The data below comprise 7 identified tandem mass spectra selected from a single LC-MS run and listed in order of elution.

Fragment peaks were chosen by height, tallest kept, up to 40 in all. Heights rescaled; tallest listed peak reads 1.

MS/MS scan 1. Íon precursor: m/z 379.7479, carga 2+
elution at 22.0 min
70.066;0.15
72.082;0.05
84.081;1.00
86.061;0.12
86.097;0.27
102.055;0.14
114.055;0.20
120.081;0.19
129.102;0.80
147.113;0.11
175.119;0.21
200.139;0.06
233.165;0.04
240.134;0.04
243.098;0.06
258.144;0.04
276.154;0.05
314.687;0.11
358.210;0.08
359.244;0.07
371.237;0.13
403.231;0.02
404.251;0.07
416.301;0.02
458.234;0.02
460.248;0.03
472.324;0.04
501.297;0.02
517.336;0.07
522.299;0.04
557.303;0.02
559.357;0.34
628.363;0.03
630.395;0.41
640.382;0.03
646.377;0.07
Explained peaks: y1 +R = 175.119 | y3 +LA = 359.244 | y4 +I = 472.324 | y5 +S = 559.357 | y6 +A = 630.395 | b2 +KA = 200.139 | prec-17^2 = 371.237 | imm(K-17) = 84.081 | imm(L/I) = 86.097
Top hit: KASILAR
Estimated probability: 0.98
Alternative assignments: none

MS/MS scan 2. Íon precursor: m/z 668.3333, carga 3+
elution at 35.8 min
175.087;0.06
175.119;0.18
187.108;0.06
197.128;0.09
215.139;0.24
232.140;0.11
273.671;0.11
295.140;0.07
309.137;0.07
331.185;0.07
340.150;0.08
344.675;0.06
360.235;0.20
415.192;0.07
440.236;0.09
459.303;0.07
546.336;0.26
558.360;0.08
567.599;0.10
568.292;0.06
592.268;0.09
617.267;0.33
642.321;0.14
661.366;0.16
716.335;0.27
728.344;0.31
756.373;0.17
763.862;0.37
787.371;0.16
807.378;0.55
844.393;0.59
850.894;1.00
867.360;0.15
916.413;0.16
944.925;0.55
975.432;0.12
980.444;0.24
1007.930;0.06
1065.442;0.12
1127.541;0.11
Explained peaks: y1 +R = 175.119 | y3 +HQ = 440.236 | y4 +Q = 568.292 | y6 +ST = 756.373 | y9 +EEL = 1127.541 | b3-18 = 340.150 | a2 = 215.139
Top hit: EIDVQYKEELSTQHQR
Estimated probability: 0.90
Alternative assignments: none

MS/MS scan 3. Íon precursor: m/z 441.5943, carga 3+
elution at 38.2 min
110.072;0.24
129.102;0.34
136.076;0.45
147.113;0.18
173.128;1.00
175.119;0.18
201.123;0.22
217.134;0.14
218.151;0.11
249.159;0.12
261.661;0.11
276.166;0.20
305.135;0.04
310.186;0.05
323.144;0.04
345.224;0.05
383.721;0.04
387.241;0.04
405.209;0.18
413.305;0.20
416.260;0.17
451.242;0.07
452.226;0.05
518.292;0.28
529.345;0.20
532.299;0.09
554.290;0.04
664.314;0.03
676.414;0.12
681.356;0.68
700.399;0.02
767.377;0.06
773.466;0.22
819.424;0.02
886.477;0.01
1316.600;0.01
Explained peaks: y1 +R = 175.119 | y3 +VA = 345.224 | y4 +A = 416.260 | y5 +L = 529.345 | y6 +F = 676.414 | y7 +P = 773.466 | b3 +HGQ = 323.144 | b4 +K = 451.242 | b3-18 = 305.135 | b5-18 = 532.299 | imm(H) = 110.072
Top hit: HGQKVPFLAVAR
Estimated probability: 0.99
Alternative assignments: none

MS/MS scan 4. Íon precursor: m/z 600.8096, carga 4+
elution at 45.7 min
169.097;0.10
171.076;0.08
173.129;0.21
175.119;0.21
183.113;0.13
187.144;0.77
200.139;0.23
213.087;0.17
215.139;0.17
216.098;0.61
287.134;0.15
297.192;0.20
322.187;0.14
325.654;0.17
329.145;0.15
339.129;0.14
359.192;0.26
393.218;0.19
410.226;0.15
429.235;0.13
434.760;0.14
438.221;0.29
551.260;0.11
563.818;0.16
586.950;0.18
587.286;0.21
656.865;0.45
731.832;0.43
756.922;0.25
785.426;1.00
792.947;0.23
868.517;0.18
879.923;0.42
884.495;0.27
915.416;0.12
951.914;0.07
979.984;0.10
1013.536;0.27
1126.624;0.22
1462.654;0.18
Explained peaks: y1 +R = 175.119 | y12 = 1462.654 | y12^2 = 731.832 | y15^2 +PAK = 879.923 | y15^3 = 586.950 | y17^2 +SL = 979.984 | b2 +TL = 215.139 | a2 = 187.144 | int(PAK) = 297.192 | y15^3 iso1 = 587.286
Top hit: TLQVSLPAKPANDNDEFEKQR
Estimated probability: 0.90
Alternative assignments: none
Apparently also in the isolation window: TNASISVLEVPKEQQR (3+), giving b2 = 216.098 | b3 = 287.134 | y6 = 785.426 | y7 = 884.495 | y8 = 1013.536 | y9 = 1126.624

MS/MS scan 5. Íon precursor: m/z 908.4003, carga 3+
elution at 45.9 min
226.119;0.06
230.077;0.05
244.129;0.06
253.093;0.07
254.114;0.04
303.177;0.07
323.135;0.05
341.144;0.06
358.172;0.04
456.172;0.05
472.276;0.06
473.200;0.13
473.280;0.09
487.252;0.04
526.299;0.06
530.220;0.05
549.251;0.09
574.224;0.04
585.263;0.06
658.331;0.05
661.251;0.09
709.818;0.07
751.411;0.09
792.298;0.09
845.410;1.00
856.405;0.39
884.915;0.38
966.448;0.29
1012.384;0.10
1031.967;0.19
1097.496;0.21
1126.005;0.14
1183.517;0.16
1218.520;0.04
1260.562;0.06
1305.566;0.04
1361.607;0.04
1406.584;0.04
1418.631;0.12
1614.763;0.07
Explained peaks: y3 +AGR = 303.177 | y8 = 845.410 | y10 +HD = 1097.496 | y10^2 = 549.251 | y11 +Y = 1260.562 | y12 +T = 1361.607 | y13 +G = 1418.631 | y13^2 = 709.818 | y15 +PV = 1614.763 | y16^2 +P = 856.405 | y17^2 +G = 884.915 | y18^2 +Y = 966.448 | y19^2 +M = 1031.967 | y21^2 +GM = 1126.005 | y22^2 +D = 1183.517 | b2 +ND = 230.077 | b3 +K = 358.172 | b4 +D = 473.200 | b5 +G = 530.220 | b7 +MM = 792.298 | b9 +YG = 1012.384 | b12 +PPV = 1305.566 | b3-17 = 341.144 | b4-17 = 456.172 | int(DK) = 244.129 | int(HD) = 253.093
Top hit: NDKDGMMYGPPVGTYHDPSTQEAGR
Estimated probability: 0.99
Alternative assignments: none

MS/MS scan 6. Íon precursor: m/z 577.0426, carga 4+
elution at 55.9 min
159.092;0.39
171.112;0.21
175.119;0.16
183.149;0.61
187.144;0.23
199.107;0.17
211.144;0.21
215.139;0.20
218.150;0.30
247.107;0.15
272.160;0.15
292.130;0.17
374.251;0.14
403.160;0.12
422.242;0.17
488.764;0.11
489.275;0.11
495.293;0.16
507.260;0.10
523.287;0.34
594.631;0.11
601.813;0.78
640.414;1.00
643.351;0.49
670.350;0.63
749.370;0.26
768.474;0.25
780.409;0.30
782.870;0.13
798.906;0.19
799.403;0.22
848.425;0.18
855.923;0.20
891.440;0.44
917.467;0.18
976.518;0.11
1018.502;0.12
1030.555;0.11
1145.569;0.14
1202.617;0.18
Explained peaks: y1 +R = 175.119 | y3 +KA = 374.251 | y4 +D = 489.275 | y7 +DLM = 848.425 | y8 +K = 976.518 | y8^2 = 488.764 | y10 +PE = 1202.617 | y10^2 = 601.813
Top hit: FGAQQDTIEIPEKDLMDKAR
Estimated probability: 0.90
Alternative assignments: none

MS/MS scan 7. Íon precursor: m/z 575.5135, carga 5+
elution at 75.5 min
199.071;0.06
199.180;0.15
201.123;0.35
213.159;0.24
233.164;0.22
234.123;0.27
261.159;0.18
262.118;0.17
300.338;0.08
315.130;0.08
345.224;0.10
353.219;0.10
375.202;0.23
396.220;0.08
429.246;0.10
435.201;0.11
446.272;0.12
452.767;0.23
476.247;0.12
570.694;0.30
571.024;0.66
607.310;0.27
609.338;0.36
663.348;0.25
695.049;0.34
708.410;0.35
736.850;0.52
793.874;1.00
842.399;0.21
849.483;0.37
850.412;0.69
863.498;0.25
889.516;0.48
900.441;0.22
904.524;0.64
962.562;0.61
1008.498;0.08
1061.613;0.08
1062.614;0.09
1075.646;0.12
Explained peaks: y9^2 = 607.310 | y12^2 +GSD = 736.850 | y13^2 +N = 793.874 | y14^2 +L = 850.412 | b2 +IS = 201.123 | b8 = 863.498 | b9 +V = 962.562 | b10 +L = 1075.646
Top hit: ISAIHILDVLVLNGSDVREQHFNQR
Estimated probability: 0.90
Alternative assignments: none

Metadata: The biological source of the sample is Mus musculus. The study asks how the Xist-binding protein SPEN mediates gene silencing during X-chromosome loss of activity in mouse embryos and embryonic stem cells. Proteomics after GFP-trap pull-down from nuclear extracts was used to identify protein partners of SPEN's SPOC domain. Recorded for this sample: material: nuclear extract; extract: GFP-trap immunoprecipitate. Digestion protease: trypsin. The instrument was Q Exactive HF-X, and the fragmentation method was HCD.